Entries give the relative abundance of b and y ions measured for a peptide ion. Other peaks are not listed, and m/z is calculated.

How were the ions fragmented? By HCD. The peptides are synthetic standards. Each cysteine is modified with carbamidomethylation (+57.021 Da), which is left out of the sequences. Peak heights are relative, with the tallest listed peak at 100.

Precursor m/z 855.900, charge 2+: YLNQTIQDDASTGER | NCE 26
175.119 7 y1+
277.155 22 b2+
361.183 13 y3+
391.198 18 b3+
462.231 9 y4+
519.256 13 b4+
549.263 13 y5+
620.304 31 b5+
717.826 23 y13++
735.327 16 y7+
850.354 42 y8+
978.412 100 y9+
1091.500 56 b9+
1192.544 51 y11+
1320.603 13 y12+
1434.646 20 y13+

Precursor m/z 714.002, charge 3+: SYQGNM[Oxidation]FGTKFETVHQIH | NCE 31
156.077 100 y1+
251.103 43 b2+
267.643 5 y4++
269.161 30 y2+
317.177 1 y5++
367.701 3 y6++
379.161 9 b3+
397.219 17 y3+
432.222 1 y7++
436.183 3 b4+
505.756 4 y8++
534.278 33 y4+
569.804 3 y9++
620.328 3 y10++
633.347 8 y5+
648.838 14 y11++
722.373 14 y12++
734.394 15 y6+
795.890 6 y13++
803.864 14 b14++
852.912 7 y14++
863.437 11 y7+
881.422 54 y15++
945.452 21 y16++
1010.505 14 y8+
1138.600 3 y9+
1239.648 2 y10+
1296.670 3 y11+
1443.738 3 y12+

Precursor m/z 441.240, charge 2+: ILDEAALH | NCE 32
156.077 100 y1+
206.121 4 y4++
227.175 13 b2+
269.161 40 y2+
340.198 16 y3+
342.202 3 b3+
411.235 19 y4+
540.278 14 y5+
542.282 1 b5+
613.319 3 b6+
655.305 49 y6+
768.389 24 y7+

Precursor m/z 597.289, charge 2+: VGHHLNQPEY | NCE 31
157.097 8 b2+
182.081 16 y1+
294.156 7 b3+
311.124 5 y2+
329.675 3 b6++
393.704 75 b7++
408.177 78 y3+
431.215 14 b4+
442.230 22 b8++
506.752 25 b9++
544.299 19 b5+
658.342 25 b6+
786.401 100 b7+
1012.496 9 b9+

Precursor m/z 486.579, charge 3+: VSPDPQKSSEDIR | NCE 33
175.119 6 y1+
187.108 17 b2+
288.203 69 y2+
403.230 3 y3+
417.719 2 y7++
481.749 3 y8++
530.275 100 y9++
532.273 3 y4+
587.789 15 y10++
619.305 8 y5+
636.315 20 y11++
679.831 15 y12++
706.337 25 y6+
834.432 22 y7+
962.490 6 y8+
1059.543 9 y9+
1174.570 1 y10+

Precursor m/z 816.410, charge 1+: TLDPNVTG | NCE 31
177.087 6 y2+
215.139 14 b2+
276.155 5 y3+
330.166 37 b3+
390.198 4 y4+
427.219 4 b4+
487.251 100 y5+
541.262 27 b5+
602.278 6 y6+
640.330 76 b6+
741.378 11 b7+

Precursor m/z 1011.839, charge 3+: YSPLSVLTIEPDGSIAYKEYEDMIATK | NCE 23
251.103 7 b2+
319.198 3 y3+
461.239 10 b4+
548.271 7 b5+
563.322 3 y5+
647.340 17 b6+
760.424 13 b7+
859.919 7 y15++
861.472 7 b8+
965.959 50 y17++
970.455 3 y8+
974.556 3 b9+
1030.480 67 y18++
1087.022 47 y19++
1099.498 3 y9+
1103.598 3 b10+
1137.546 90 y20++
1194.088 100 y21++
1243.622 30 y22++
1287.138 40 y23++
1343.680 7 y24++
1392.207 10 y25++

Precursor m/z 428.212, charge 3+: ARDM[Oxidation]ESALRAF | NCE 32
166.086 9 y1+
172.090 3 b3++
228.146 8 b2+
237.123 3 y2+
245.608 6 b4++
253.658 1 y4++
310.129 3 b5++
343.172 45 b3+
353.645 2 b6++
393.224 27 y3+
490.208 41 b4+
506.309 88 y4+
523.756 3 b9++
577.346 100 y5+
606.296 1 y10++
619.250 22 b5+
664.378 44 y6+
706.282 6 b6+
777.320 3 b7+
793.420 5 y7+

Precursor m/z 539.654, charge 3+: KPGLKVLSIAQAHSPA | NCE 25
187.108 100 y2+
226.155 6 b2+
274.140 26 y3+
305.651 4 y6++
341.169 11 y7++
368.758 17 b7++
396.261 9 b4+
397.711 6 y8++
411.199 6 y4+
412.274 8 b8++
441.227 4 y9++
468.816 30 b9++
482.236 11 y5+
497.769 4 y10++
504.334 15 b10++
524.355 4 b5+
568.364 8 b11++
603.882 6 b12++
610.294 19 y6+
623.424 6 b6+
672.411 23 b13++
681.331 38 y7+
696.404 8 y14++
715.928 74 b14++
744.930 40 y15++
794.416 6 y8+
823.540 6 b8+
881.448 9 y9+
936.624 2 b9+
1206.757 2 b12+

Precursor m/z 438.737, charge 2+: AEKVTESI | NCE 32
132.102 91 y1+
201.087 21 b2+
219.134 100 y2+
329.182 8 b3+
428.250 27 b4+
529.298 11 b5+
658.341 25 b6+
676.388 35 y6+
745.373 16 b7+
805.430 7 y7+

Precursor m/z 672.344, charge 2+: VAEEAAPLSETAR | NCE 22
171.113 8 b2+
300.155 8 b3+
347.204 2 y3+
387.211 3 y7++
429.198 10 b4+
476.246 2 y4+
500.235 18 b5+
563.278 5 y5+
571.272 45 b6+
587.291 13 y11++
622.810 3 y12++
676.362 2 y6+
773.415 100 y7+
781.409 2 b8+
844.452 33 y8+
915.489 17 y9+
1044.532 8 y10+
1173.575 3 y11+

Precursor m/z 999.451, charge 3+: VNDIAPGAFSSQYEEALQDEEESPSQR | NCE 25
175.119 7 y1+
214.119 3 b2+
329.146 41 b3+
390.210 3 y3+
442.230 17 b4+
487.262 78 y4+
513.267 43 b5+
574.294 57 y5+
602.757 7 y10++
659.299 3 y11++
667.341 2 b7+
703.337 28 y6+
738.378 17 b8+
832.380 22 y7+
885.446 12 b9+
961.422 22 y8+
972.479 5 b10+
1076.449 48 y9+
1204.508 38 y10+
1242.543 100 y22++
1278.062 19 y23++
1317.592 16 y11+
1350.632 3 b13+
1388.629 12 y12+
1517.671 2 y13+
1608.718 2 b15+
1646.714 2 y14+
1679.755 7 b16+

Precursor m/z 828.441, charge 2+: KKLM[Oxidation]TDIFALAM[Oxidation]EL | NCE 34
132.102 17 y1+
257.197 21 b2+
261.145 16 y2+
370.281 14 b3+
408.180 100 y3+
423.741 4 b7++
479.217 28 y4+
497.276 9 b8++
517.317 14 b4+
532.794 83 b9++
589.336 59 b10++
592.301 10 y5+
618.364 8 b5+
624.855 44 b11++
663.338 4 y6+
698.372 10 b12++
733.391 26 b6+
762.894 4 b13++
846.475 30 b7+
993.544 23 b8+
1064.581 83 b9+
1177.665 52 b10+
1248.702 41 b11+